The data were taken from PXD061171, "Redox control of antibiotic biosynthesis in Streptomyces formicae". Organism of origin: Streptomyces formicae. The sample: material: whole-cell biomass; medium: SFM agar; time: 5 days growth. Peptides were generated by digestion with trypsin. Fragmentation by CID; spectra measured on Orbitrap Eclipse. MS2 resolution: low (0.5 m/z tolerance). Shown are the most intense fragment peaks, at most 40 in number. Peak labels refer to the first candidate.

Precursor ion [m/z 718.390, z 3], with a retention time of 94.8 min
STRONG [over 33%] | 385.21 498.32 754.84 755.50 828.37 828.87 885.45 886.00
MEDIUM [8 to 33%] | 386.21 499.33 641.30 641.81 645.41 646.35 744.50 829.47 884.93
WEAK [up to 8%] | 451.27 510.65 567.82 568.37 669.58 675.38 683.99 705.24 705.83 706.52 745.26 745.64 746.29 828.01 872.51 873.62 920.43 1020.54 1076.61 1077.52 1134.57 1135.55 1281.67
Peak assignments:
- b13^2, 885.45
- b12^2, 828.87
- y3, 385.21
- y4, 498.32
- b11^2, 754.84
- y5, 645.41
- y3+i, 386.21
- y5+i, 646.35
- y4+i, 499.33
- b9^2, 641.81
- y6, 744.50
- b7, 1077.52
- b8, 1134.57
- b6, 1020.54
- y7, 872.51
- b3, 675.38
- b9, 1281.67
- y9, 1076.61
Best match: (tmtpro)-ELQDETGGFQVFIPLR
Est. probability: 99%
Mods: a TMTpro tag on the N-terminus; Chemical formula: C92[13C]7H154N22[15N]2O29; Calculated mass: 2152.1489 Da; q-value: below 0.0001; From protein: Aminodeoxyfutalosine synthase (mqnE, A0ABY3WGR0); Position in protein: 246-261; Protein's organism: Streptomyces formicae; Measured neutral mass: 2152.148 Da; Order not fixed by the main ion series: E1-Q3, D4-T6, P14-R16